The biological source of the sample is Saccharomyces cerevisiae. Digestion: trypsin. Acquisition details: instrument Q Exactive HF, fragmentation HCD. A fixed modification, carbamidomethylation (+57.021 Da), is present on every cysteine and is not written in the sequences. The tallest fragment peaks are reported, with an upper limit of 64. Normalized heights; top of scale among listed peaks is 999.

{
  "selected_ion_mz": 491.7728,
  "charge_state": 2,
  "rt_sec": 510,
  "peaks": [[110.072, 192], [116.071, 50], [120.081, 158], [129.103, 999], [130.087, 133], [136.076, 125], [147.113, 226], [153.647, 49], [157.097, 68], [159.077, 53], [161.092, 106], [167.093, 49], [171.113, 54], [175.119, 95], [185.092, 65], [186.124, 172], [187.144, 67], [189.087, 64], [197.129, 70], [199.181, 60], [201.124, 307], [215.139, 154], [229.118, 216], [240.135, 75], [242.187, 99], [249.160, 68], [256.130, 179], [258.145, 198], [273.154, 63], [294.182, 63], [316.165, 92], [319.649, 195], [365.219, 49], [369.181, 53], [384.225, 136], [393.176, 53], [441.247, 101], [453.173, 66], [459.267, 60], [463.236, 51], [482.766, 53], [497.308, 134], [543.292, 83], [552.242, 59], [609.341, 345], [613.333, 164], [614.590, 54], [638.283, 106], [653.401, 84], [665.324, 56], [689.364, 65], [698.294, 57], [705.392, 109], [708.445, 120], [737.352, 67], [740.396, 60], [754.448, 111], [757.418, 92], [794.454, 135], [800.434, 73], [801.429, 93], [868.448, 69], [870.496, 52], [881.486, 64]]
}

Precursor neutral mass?
981.531 Da, which is the difference m/z − 1.00728 multiplied by 2.

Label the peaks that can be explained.
147.11 (y1+), 294.18 (y2+), 365.22 (y3+), 609.34 (y5+), 794.45 (y7+), 881.49 (y8+), 441.25 (y8++), 189.09 (b2+), 689.36 (b7+), 129.10 (y1-H2O+), 130.09 (y1-NH3+), 161.09 (a2+), 482.77 (parent-H2O++), 316.17 (internal-PFA), 463.24 (internal-PFAF), 120.08 (Imm-F)

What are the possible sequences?
TSGKPFAFK [probable, 95%]

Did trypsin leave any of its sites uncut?
No.